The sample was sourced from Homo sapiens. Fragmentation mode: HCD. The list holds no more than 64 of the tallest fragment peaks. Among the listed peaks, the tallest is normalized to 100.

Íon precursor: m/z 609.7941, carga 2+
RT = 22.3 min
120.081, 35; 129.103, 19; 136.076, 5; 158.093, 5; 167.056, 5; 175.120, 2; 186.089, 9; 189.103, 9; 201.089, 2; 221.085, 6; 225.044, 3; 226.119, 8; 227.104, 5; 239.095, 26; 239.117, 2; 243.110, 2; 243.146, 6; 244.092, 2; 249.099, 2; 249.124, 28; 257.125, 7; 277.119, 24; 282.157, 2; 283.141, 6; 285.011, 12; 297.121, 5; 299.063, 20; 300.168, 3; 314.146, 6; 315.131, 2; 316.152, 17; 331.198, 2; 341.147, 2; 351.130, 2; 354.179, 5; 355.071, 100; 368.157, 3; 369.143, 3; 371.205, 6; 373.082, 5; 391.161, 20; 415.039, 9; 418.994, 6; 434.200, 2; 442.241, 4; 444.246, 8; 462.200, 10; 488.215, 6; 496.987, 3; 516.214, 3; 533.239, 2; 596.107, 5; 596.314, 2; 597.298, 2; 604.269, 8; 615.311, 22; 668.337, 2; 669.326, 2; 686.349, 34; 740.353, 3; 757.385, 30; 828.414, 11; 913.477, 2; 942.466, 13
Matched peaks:
mz,ion
120.081,imm. F
158.093,internal NA-CO
186.089,internal NA
201.089,y2-H2O
227.104,internal PE
243.110,internal AGN
243.146,internal NK
244.092,internal EN
249.124,a2
257.125,internal NAA
277.119,b2
297.121,internal ENA-H2O
300.168,internal GNK
314.146,internal AAGN
315.131,internal ENA
316.152,y3
371.205,internal AGNK
391.161,b3
444.246,y4
462.200,b4
516.214,b5-NH3
533.239,b5
597.298,y6-H2O
604.269,b6
615.311,y6
668.337,y7-H2O
669.326,y7-NH3
686.349,y7
740.353,y8-NH3
757.385,y8
942.466,y10
Plausible peptides:
* FENAAAGNKPEA (0.99)
PTMs: none
Monoisotopic mass: 1217.5677 Da
Bonds covered: 7 of 11
Protein match: Actin-related protein 2/3 complex subunit 2 (ARPC2, O15144)